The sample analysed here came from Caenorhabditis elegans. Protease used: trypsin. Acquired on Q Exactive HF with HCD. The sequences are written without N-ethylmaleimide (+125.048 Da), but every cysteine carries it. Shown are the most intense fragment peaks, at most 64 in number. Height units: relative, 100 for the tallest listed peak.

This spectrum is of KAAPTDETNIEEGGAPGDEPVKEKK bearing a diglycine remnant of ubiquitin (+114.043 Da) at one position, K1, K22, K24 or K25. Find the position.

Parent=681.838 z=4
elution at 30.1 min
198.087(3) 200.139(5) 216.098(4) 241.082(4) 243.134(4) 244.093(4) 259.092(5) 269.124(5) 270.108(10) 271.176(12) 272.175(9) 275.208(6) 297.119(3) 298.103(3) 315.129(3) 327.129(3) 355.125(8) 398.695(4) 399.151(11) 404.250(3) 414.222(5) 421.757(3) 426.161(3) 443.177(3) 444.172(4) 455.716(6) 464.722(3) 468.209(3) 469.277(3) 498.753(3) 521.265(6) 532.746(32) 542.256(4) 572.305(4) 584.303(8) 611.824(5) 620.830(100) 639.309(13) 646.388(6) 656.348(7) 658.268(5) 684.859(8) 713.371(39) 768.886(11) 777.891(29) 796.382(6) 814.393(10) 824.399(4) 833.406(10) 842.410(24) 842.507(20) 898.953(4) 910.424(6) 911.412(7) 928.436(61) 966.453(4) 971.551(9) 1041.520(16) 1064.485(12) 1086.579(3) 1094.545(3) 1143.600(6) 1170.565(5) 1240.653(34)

Modification at K22 explains y_2 at 275.208 and y_3 at 404.250; modification at K24 does not. The evidence from y_2 at 275.208 and y_3 at 404.250 fits K22 and not K25. What is seen for y_10(2+) at 620.830, y_13(2+) at 713.371 and y_10 at 1240.653 fits K22 and does not fit K1. Site = K22; peptide = KAAPTDETNIEEGGAPGDEPVK(+114.04)EKK.

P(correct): 0.98
Assignments: [(198.09, "internal TN-H2O"), (200.14, "b_2"), (216.10, "internal TN"), (241.08, "internal EE-H2O"), (243.13, "internal IE"), (244.09, "internal EGG"), (259.09, "internal EE"), (270.11, "internal PGD"), (271.18, "b_3"), (275.21, "y_2"), (315.13, "internal EGGA"), (398.70, "b_8-H2O(2+)"), (399.15, "internal PGDE"), (404.25, "y_3"), (414.22, "y_10(3+)"), (421.76, "y_6(2+)"), (443.18, "internal PTDE"), (455.72, "b_9-H2O(2+)"), (464.72, "b_9(2+)"), (469.28, "b_5"), (521.27, "b_10(2+)"), (572.31, "y_9(2+)"), (584.30, "b_6"), (611.82, "y_10-H2O(2+)"), (620.83, "y_10(2+)"), (646.39, "y_4"), (656.35, "y_11(2+)"), (658.27, "internal PTDETN"), (684.86, "y_12(2+)"), (713.37, "y_13(2+)"), (768.89, "y_14-H2O(2+)"), (777.89, "y_14(2+)"), (796.38, "b_8-H2O"), (814.39, "b_8"), (833.41, "y_15-H2O(2+)"), (842.41, "y_15(2+)"), (842.51, "y_6"), (898.95, "y_16(2+)"), (910.42, "b_9-H2O"), (911.41, "b_9-NH3"), (928.44, "b_9"), (971.55, "y_7"), (1041.52, "b_10"), (1086.58, "y_8"), (1143.60, "y_9"), (1170.57, "b_11"), (1240.65, "y_10")]